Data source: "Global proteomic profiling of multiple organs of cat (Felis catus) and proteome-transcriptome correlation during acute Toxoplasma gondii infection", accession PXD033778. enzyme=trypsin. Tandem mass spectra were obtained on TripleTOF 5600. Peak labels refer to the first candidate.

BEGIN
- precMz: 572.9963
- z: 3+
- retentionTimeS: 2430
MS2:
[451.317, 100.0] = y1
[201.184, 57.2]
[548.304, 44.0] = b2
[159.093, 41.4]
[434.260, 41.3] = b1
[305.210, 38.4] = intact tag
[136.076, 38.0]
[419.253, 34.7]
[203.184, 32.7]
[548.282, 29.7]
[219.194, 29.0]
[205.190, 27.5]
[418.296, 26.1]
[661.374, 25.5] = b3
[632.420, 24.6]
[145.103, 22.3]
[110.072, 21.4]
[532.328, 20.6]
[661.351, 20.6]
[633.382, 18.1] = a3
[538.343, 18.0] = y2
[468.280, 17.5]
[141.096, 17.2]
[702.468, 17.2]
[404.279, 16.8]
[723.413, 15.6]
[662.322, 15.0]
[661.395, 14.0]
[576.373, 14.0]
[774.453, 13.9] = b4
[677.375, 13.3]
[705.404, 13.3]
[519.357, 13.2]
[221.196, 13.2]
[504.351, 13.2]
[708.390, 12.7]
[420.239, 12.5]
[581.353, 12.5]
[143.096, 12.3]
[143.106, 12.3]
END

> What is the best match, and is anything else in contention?
[iTRAQ8plex]-ENILEEFSK[iTRAQ8plex], 90%

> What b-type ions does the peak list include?
b1, b2, b3 and b4.